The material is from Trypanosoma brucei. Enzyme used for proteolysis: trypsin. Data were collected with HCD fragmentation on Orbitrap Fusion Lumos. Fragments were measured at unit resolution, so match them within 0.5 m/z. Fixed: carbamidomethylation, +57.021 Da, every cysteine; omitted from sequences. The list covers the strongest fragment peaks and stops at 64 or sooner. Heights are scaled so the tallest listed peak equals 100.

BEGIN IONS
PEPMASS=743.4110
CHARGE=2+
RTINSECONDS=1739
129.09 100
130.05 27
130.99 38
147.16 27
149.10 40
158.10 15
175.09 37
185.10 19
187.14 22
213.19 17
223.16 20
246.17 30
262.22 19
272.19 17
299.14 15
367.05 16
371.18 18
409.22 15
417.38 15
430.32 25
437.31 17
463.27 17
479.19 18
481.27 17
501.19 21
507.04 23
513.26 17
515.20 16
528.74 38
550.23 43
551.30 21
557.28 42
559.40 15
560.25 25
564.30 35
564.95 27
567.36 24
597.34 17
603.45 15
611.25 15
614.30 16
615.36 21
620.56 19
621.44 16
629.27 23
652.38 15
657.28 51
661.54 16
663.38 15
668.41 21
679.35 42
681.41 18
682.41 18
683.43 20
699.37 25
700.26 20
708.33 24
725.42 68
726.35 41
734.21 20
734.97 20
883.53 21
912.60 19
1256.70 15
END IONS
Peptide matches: {"KTMEINTTHAIVK": "secure"}
Elemental formula: C64H112N18O20S
Monoisotopic mass: 1484.8021 Da
Error: +3.6 ppm
Bond coverage: 9 of 12
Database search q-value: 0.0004
From protein: Heat shock protein 83 (HSP83, P12861)
Taxon: Trypanosoma brucei
Order taken from the database: M3-I5, N6-T7
Peak identities: y1-H2O 129.09; y1 147.16; b2-NH3 213.19; y2 246.17; y4 430.32; b9 2+ 528.74; b10 2+ 564.30; y5 567.36; b5 603.45; y6 668.41; y12 2+ 679.35; b6-H2O 699.37; y8 883.53; y11 1256.70